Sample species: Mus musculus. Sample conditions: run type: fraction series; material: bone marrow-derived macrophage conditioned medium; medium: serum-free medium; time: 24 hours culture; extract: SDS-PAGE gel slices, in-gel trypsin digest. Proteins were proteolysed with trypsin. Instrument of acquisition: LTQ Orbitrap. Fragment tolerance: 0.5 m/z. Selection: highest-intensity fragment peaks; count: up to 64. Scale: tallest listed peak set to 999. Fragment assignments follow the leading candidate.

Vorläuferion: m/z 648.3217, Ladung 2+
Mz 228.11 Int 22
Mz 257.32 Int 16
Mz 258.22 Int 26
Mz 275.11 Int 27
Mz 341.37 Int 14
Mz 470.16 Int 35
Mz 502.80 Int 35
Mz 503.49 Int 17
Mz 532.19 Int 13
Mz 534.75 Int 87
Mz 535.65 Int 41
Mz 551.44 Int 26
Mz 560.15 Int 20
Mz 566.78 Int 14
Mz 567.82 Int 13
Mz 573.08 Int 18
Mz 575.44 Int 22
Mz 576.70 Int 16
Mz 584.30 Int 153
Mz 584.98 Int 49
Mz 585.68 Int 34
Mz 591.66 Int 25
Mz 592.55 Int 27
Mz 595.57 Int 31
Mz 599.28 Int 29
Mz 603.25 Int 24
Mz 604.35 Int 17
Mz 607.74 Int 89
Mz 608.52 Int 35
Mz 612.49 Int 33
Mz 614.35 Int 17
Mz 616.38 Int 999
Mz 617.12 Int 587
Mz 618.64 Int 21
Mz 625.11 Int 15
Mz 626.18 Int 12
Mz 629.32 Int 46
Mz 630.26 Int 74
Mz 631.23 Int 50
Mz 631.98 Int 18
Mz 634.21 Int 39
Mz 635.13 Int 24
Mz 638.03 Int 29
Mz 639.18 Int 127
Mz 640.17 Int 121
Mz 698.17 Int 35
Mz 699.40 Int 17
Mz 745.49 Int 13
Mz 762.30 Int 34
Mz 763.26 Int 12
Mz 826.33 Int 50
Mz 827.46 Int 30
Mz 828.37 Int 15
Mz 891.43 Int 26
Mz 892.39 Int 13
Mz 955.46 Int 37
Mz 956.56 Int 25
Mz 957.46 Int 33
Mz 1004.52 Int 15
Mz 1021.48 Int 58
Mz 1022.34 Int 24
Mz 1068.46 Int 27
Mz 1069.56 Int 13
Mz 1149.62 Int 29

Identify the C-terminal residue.
Lysine (K)

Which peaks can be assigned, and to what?
275.11 y2 +QK, 698.17 y5 +M[Oxidation]M[Oxidation]E, 826.33 y6 +K, 955.46 y7 +E, 1068.46 y8 +L, 534.75 y8^2+, 228.11 b2 +LN, 470.16 b4 +LE, 1021.48 b8, 1149.62 b9 +Q, 258.22 y2-NH3, 639.18 precursor-H2O^2+, 827.46 y6 iso1, 956.56 y7 iso1, 1022.34 b8 iso1, 1069.56 y8 iso1

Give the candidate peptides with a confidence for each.
* LNLEKM[Oxidation]M[Oxidation]EQK, 99%